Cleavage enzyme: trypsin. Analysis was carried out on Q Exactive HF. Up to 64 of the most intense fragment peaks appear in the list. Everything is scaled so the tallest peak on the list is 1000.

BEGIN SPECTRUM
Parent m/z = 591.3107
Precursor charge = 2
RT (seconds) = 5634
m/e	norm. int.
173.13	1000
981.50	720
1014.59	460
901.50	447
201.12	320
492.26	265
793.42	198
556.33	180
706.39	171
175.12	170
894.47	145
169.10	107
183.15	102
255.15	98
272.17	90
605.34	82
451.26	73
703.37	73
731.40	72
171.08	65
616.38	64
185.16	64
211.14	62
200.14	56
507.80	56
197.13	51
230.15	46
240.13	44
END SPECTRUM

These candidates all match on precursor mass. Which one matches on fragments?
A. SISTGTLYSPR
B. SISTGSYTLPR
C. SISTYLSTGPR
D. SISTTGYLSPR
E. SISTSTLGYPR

E
Matched b and y fragment ions: 6 for A, 6 for B, 6 for C, 6 for D and 9 for E.

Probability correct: 99%
Interpreted peaks: a2 = 173.13 | y1 = 175.12 | b2 = 201.12 | y2-17 = 255.15 | y2 = 272.17 | y4 = 492.26 | y5 = 605.34 | y6 = 706.39 | y7 = 793.42 | y8 = 894.47 | y9 = 981.50